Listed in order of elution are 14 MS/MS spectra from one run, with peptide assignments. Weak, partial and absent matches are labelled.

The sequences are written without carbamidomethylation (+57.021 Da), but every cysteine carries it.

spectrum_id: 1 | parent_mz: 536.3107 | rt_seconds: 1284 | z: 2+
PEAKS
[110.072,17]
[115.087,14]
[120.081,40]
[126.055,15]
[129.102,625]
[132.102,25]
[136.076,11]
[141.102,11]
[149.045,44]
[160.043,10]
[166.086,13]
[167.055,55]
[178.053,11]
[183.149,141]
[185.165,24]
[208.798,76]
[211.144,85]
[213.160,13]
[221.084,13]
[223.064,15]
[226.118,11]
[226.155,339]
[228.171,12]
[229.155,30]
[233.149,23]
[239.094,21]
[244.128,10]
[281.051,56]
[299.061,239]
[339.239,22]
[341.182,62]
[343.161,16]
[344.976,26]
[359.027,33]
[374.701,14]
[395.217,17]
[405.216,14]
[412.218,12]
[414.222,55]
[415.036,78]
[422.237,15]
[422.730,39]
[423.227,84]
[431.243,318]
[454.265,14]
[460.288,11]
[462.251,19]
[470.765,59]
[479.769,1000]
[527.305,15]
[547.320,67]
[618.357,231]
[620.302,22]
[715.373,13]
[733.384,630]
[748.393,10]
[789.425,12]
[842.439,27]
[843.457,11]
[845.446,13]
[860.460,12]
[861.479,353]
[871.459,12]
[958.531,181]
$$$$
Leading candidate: IPKDASRATL
Probability correct: 99%
Competing matches: none
Modifications: none | Measured neutral mass: 1070.607 Da
Peak labels: y9(2+) 479.769 | y7 733.384 | y8 861.479 | int(PK) 226.155 | y8(2+) 431.243 | y6 618.357 | y9 958.531 | a2 183.149 | b2 211.144 | y5 547.320 | int(PKD) 341.182 | b9(2+) 470.765 | y8-17(2+) 422.730 | y1 132.102 | y2 233.149 | b3 339.239 | b9-17(2+) 462.251 | y8-18(2+) 422.237 | p-18(2+) 527.305 | b4 454.265 | y7-18 715.373 | int(PKDA) 412.218 | y4 460.288 | int(KD) 244.128

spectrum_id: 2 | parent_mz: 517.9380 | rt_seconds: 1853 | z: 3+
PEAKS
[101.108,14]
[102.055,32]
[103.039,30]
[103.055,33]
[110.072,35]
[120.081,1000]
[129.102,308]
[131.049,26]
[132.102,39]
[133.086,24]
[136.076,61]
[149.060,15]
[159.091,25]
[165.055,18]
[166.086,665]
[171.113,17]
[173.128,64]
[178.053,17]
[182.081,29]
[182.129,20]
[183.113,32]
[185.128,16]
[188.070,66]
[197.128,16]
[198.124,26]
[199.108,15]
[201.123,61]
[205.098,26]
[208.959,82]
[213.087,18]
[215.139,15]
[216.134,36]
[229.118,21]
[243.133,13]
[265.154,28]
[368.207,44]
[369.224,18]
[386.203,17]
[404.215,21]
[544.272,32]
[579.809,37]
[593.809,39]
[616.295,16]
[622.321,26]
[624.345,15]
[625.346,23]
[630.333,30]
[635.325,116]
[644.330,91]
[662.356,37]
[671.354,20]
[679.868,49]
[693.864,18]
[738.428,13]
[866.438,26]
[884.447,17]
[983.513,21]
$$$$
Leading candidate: KSSTPDSVREVTVF
Probability correct: 99%
Competing matches: none
Modifications: none | Measured neutral mass: 1550.792 Da
Peak labels: imm F 120.081 | y1 166.086 | b12-18(2+) 635.325 | b12(2+) 644.330 | int(VT-28) 173.128 | int(VT) 201.123 | b11(2+) 593.809 | b2 216.134 | int(VT-18) 183.113 | imm E 102.055 | b10(2+) 544.272 | y2 265.154 | b2-18 198.124 | b4 404.215 | int(EV) 229.118 | int(PD) 213.087 | b13(2+) 693.864 | b4-18 386.203 | b6 616.295 | b2-17 199.108 | a1 101.108

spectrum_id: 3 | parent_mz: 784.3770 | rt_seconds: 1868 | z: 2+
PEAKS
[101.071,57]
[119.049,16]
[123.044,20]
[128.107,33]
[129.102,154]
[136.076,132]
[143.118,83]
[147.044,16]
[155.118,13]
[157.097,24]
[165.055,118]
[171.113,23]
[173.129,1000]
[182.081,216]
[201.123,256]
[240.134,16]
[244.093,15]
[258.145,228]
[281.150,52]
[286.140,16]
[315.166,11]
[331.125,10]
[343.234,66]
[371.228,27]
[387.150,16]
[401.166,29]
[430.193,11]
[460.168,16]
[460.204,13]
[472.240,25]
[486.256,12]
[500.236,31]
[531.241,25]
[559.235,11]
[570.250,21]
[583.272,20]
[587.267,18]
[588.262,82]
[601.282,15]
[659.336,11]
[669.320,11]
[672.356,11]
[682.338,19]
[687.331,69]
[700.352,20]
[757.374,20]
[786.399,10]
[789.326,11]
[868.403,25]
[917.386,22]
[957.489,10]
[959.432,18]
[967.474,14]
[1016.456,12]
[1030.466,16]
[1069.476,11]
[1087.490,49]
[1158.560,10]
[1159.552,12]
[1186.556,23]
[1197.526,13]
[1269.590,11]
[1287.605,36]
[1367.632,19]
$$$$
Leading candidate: TVGIDDVKESDAGVY
Probability correct: 99%
Competing matches: none
Modifications: none | Measured neutral mass: 1566.739 Da
Peak labels: a2 173.129 | b2 201.123 | b3 258.145 | y1 182.081 | int(VG-28) 129.102 | imm Y 136.076 | int(GI-28) 143.118 | a4 343.234 | y2 281.150 | b13 1287.605 | int(GIDD) 401.166 | b4 371.228 | int(DVKE) 472.240 | y8 868.403 | int(VG) 157.097 | int(GI) 171.113 | b6-18 583.272 | b7 700.352 | y13 1367.632 | b7-18 682.338 | b3-18 240.134 | int(GID) 286.140 | b6 601.282 | int(DAG) 244.093 | y9 967.474 | y11 1197.526 | int(KESD) 460.204 | b11 1159.552 | b5 486.256 | b13-18 1269.590 | a7 672.356 | b9 957.489 | int(SDAG) 331.125

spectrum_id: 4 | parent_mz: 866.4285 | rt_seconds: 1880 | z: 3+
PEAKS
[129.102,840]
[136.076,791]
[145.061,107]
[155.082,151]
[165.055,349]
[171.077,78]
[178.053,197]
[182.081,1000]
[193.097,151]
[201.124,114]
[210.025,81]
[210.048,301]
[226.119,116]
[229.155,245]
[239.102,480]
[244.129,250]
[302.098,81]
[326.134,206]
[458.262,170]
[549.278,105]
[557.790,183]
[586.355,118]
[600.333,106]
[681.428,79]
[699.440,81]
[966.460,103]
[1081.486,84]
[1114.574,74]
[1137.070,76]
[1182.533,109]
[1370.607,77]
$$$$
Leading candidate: KDTIKINGEDLSTTDARLDGQSGY
Probability correct: 99%
Competing matches: none
Modifications: none | Measured neutral mass: 2596.264 Da
Peak labels: y1 182.081 | imm Y 136.076 | y2 239.102 | b2 244.129 | y3 326.134 | b10(2+) 557.790 | b4 458.262 | b5 586.355 | b2-18 226.119 | int(LS) 201.124 | y11 1182.533 | int(SG) 145.061 | b10-17(2+) 549.278 | y9 966.460 | y10 1081.486 | b6 699.440 | int(GED) 302.098 | b6-18 681.428 | y13 1370.607 | b10 1114.574

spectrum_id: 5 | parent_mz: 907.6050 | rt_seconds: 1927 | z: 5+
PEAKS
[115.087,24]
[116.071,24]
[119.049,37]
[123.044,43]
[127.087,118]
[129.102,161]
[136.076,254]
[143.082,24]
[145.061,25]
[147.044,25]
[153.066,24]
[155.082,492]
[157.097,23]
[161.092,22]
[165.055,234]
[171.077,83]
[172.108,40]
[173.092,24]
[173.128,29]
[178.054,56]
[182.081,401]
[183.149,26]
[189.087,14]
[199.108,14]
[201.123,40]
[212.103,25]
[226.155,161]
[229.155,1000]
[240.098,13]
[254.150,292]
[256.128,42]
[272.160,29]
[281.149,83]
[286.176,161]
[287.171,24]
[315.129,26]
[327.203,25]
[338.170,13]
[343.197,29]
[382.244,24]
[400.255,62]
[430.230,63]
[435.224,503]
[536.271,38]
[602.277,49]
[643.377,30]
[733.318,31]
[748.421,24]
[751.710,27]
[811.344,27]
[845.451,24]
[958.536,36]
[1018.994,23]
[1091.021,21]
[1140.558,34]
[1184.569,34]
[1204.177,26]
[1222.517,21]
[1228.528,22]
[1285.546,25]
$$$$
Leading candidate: none found
Measured neutral mass: 4532.989 Da

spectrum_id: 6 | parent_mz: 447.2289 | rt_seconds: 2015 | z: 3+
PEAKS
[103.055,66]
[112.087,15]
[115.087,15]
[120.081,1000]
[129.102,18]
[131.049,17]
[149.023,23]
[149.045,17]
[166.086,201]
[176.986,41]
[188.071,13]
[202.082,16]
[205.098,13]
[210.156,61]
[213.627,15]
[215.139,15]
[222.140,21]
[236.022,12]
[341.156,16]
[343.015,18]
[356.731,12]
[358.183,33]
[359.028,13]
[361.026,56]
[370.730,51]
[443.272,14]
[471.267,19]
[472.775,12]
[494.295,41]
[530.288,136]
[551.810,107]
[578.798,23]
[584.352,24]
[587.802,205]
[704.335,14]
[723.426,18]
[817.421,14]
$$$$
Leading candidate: SNRIIRFGDDF
Probability correct: 99%
Competing matches: none
Modifications: none | Measured neutral mass: 1338.665 Da
Peak labels: imm F 120.081 | b10(2+) 587.802 | y1 166.086 | b9(2+) 530.288 | b6(2+) 370.730 | b3 358.183 | b5 584.352 | b10-18(2+) 578.798 | b4 471.267 | b6-17 723.426 | b3-17 341.156 | b2 202.082 | imm R-17 112.087 | a4 443.272 | int(FG) 205.098 | b8(2+) 472.775

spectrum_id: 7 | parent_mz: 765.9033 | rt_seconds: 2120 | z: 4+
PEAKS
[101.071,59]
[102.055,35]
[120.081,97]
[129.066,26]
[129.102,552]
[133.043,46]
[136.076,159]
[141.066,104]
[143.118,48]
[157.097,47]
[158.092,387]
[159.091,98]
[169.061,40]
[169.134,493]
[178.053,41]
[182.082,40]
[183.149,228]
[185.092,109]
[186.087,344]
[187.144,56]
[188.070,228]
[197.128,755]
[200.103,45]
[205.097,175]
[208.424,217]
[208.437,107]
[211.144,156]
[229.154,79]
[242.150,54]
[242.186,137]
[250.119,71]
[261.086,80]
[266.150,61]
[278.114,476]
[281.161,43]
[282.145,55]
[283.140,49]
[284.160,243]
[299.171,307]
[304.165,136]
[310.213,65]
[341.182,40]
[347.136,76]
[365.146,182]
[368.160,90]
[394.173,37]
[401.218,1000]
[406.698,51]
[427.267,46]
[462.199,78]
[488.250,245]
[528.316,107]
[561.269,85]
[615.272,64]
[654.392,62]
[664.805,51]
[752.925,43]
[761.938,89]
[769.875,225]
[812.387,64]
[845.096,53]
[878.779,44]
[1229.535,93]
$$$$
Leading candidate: NALKTPDKLQQATLPIVSNTDCRKYW
Probability correct: 90%
Competing matches: none
Modifications: only the fixed ones | Measured neutral mass: 3059.584 Da
Peak labels: a2 158.092 | b2 186.087 | b3 299.171 | y12(2+) 769.875 | y1 205.097 | imm Y 136.076 | b5 528.316 | imm W 159.091 | y9 1229.535 | y2 368.160 | b14(2+) 761.938 | int(PIV) 310.213 | y5 812.387 | y9(2+) 615.272 | imm Q 101.071 | b3-17 282.145 | y21(3+) 845.096 | y10(2+) 664.805 | y5(2+) 406.698 | imm C(cam) 133.043 | b4 427.267 | y22(3+) 878.779 | b14-18(2+) 752.925 | b3-18 281.161 | int(PDK) 341.182 | b2-17 169.061

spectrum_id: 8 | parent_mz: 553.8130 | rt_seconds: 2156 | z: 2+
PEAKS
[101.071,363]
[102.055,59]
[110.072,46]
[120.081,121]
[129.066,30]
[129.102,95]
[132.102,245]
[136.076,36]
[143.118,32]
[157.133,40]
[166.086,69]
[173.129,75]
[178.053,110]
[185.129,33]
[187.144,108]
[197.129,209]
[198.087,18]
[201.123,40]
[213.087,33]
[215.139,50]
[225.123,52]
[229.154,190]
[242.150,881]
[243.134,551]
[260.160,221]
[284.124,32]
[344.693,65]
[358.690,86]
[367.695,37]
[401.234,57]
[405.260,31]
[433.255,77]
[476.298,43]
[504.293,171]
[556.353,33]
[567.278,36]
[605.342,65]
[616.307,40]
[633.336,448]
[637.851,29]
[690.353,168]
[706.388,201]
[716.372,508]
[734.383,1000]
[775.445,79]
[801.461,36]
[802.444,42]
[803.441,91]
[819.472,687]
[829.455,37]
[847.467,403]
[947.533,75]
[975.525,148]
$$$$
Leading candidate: RYLAETIQL
Probability correct: 95%
Competing matches: none
Modifications: none | Measured neutral mass: 1105.611 Da
Peak labels: b6 734.383 | y2-18 242.150 | a7 819.472 | y2-17 243.134 | b6-18 716.372 | b5 633.336 | b7 847.467 | imm Q 101.071 | y1 132.102 | y2 260.160 | int(TI-18) 197.129 | a6 706.388 | b4 504.293 | b8 975.525 | int(TI-28) 187.144 | b6-18(2+) 358.690 | b3 433.255 | a8 947.533 | a5 605.342 | imm E 102.055 | int(TI) 215.139 | a4 476.298 | int(LA-28) 157.133 | b5-17 616.307 | b6(2+) 367.695 | b7-18 829.455 | imm Y 136.076 | int(LA) 185.129 | a3 405.260

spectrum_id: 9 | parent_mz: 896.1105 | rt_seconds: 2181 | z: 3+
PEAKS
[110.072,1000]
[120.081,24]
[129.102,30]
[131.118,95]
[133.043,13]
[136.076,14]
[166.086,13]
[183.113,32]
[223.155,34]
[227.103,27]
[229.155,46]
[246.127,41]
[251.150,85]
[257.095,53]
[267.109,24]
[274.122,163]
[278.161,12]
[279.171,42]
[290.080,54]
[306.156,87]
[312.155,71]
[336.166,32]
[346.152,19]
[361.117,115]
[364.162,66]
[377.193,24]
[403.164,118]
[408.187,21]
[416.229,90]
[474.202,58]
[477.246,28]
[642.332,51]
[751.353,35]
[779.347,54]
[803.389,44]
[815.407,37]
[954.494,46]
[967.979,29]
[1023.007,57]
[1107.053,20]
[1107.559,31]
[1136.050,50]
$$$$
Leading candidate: ICEAPAHPAAQRPQFQIEPEHLF
Probability correct: 90%
Competing matches: none
Modifications: only the fixed ones | Measured neutral mass: 2685.310 Da
Peak labels: imm H 110.072 | b2 274.122 | b3 403.164 | int(CEA) 361.117 | y3 416.229 | int(PAH) 306.156 | int(HL) 251.150 | int(PEH) 364.162 | b4 474.202 | b18(2+) 1023.007 | b7 779.347 | int(CE) 290.080 | y5 642.332 | b20(2+) 1136.050 | y16(2+) 954.494 | y2 279.171 | a2 246.127 | a7 751.353 | int(HL-28) 223.155 | y19(2+) 13C 1107.559 | int(PEHL) 477.246 | int(EP) 227.103 | int(EH) 267.109 | int(APAH) 377.193 | imm F 120.081 | y19(2+) 1107.053 | int(PEH-18) 346.152 | imm C(cam) 133.043 | y1 166.086

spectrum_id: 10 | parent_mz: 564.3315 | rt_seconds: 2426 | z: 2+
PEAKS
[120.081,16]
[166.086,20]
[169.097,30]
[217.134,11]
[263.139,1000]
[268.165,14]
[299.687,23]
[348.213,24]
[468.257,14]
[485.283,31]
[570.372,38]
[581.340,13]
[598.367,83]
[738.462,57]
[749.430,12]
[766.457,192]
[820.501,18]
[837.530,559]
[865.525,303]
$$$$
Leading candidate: RSIQLPAVPF
Probability correct: 98%
Competing matches: none
Modifications: none | Measured neutral mass: 1126.648 Da
Peak labels: y2 263.139 | a8 837.530 | b8 865.525 | b7 766.457 | b5 598.367 | a7 738.462 | a5 570.372 | b4 485.283 | int(PA) 169.097 | b6(2+) 348.213 | b5(2+) 299.687 | y1 166.086 | imm F 120.081 | int(PAV) 268.165 | b4-17 468.257 | b5-17 581.340 | b7-17 749.430

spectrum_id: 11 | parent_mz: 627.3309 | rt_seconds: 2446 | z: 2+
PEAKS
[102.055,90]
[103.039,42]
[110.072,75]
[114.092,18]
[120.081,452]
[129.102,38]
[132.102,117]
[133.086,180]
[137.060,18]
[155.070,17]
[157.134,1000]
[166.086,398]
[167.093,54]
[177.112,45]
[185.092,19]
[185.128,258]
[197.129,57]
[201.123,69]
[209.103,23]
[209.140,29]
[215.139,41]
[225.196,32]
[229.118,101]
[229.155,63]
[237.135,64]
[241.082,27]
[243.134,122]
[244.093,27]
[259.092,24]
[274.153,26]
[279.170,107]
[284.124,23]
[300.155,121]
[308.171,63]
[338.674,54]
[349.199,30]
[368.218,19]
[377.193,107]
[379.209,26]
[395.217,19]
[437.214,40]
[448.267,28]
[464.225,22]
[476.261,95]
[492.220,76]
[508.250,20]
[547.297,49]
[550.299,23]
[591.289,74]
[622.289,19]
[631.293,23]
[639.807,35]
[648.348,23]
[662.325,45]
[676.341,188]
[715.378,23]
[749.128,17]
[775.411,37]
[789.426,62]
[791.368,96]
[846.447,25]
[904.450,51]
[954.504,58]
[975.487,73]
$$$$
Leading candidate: AIDPAAHVAELF
Probability correct: 95%
Competing matches: none
Modifications: none | Measured neutral mass: 1252.647 Da
Peak labels: a2 157.134 | imm F 120.081 | y1 166.086 | b2 185.128 | b7 676.341 | int(EL) 243.134 | b3 300.155 | int(PAAH) 377.193 | y2 279.170 | int(ID) 229.118 | int(PAAHV) 476.261 | imm E 102.055 | imm H 110.072 | b10 975.487 | int(ID-28) 201.123 | int(HV) 237.135 | int(AHV) 308.171 | y9 954.504 | b7(2+) 338.674 | int(PAAHVA) 547.297 | int(EL-28) 215.139 | int(HVAE) 437.214 | b8 775.411 | int(HV-28) 209.140 | int(AAHV) 379.209 | b9 846.447 | a7 648.348 | y6 715.378 | int(DPA) 284.124 | int(AH) 209.103

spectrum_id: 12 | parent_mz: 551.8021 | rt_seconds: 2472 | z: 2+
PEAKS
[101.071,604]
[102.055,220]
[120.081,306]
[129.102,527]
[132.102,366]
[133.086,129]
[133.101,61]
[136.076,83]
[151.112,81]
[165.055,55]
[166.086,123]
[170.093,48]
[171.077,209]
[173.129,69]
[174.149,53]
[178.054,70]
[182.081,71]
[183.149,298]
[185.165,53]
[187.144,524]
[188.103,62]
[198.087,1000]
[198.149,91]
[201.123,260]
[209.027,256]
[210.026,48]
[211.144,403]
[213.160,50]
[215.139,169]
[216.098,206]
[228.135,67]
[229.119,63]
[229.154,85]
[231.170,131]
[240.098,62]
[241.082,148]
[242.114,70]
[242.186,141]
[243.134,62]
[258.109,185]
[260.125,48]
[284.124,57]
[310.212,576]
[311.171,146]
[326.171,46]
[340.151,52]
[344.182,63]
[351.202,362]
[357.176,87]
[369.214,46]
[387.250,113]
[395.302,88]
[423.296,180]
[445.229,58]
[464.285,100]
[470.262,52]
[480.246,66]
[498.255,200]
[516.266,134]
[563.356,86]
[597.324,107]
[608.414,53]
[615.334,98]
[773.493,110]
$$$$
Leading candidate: TLETAVQEVL
Probability correct: 50%
Competing matches: TIETAVQEVL, 50%
The sequence fits with Ile and with Leu.
Measured neutral mass: 1101.590 Da
Peak labels (first sequence): imm Q 101.071 | a2 187.144 | y1 132.102 | imm E 102.055 | b5-18 498.255 | b2 215.139 | b5 516.266 | y2 231.170 | b6-18 597.324 | b6 615.334 | b3 344.182 | b4 445.229 | y4-18 470.262 | y2-18 213.160 | b3-18 326.171

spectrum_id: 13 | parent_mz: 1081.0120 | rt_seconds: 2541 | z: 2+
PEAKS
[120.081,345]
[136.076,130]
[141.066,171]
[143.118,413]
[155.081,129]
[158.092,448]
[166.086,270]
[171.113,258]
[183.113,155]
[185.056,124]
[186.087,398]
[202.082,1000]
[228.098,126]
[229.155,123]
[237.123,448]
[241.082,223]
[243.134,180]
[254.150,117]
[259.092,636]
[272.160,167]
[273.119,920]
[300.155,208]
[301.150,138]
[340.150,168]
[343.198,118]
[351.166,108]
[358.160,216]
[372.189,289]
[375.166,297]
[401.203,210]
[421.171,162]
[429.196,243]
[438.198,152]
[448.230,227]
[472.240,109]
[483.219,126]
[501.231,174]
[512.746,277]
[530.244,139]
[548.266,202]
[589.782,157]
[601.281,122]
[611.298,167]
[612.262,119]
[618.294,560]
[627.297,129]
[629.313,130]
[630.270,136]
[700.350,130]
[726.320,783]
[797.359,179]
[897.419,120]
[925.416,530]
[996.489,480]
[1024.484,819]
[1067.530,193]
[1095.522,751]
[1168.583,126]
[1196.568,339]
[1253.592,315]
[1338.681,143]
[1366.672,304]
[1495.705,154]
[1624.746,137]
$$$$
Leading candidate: RYQYDAQVATGIEEVSNAF
Probability correct: 99%
Competing matches: none
Modifications: none | Measured neutral mass: 2160.009 Da
Peak labels: int(SN) 202.082 | int(SNA) 273.119 | b8 1024.484 | b5 726.320 | b9 1095.522 | int(EE) 259.092 | b11-18(2+) 618.294 | b7 925.416 | a8 996.489 | y2 237.123 | int(NA-28) 158.092 | int(VA-28) 143.118 | int(NA) 186.087 | imm F 120.081 | b10 1196.568 | b11 1253.592 | b12 1366.672 | int(VSNA) 372.189 | y1 166.086 | int(VA) 171.113 | int(GIEE) 429.196 | b3 448.230 | int(EE-18) 241.082 | int(EEV) 358.160 | int(TGIE) 401.203 | int(GIE) 300.155 | b9(2+) 548.266 | a9 1067.530 | int(IE) 243.134 | b6 797.359 | int(EEV-18) 340.150 | b4 611.298 | int(VAT) 272.160 | y4-17 421.171 | b10-18(2+) 589.782 | b13 1495.705 | y4 438.198 | a12 1338.681 | int(VSN) 301.150 | b14 1624.746 | imm Y 136.076 | b11(2+) 627.297 | b16-17(2+) 897.419 | int(ATGI) 343.198 | int(VAT-18) 254.150 | y3 351.166

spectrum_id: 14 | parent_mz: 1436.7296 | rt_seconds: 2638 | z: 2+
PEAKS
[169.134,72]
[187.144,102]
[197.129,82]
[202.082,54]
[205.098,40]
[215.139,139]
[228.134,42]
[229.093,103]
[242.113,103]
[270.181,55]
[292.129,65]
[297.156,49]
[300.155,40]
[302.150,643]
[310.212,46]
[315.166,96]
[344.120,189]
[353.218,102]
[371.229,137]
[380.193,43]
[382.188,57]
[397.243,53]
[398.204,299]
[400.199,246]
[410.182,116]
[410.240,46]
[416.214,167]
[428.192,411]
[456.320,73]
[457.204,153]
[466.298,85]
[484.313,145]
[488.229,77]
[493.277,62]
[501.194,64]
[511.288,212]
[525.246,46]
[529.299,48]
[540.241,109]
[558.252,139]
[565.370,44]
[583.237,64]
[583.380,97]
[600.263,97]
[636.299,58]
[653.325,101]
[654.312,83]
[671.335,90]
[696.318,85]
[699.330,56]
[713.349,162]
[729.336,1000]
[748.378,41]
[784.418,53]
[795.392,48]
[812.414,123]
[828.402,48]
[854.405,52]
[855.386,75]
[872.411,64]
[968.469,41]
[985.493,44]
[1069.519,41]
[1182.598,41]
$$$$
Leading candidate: no reliable match
Measured neutral mass: 2871.445 Da

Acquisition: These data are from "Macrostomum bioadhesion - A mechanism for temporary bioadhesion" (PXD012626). The sample derives from Macrostomum lignano. The sample: strain: DV1; material: adhesive footprints. The peptides come from proteins digested with chymotrypsin. These are HCD spectra acquired on Q Exactive.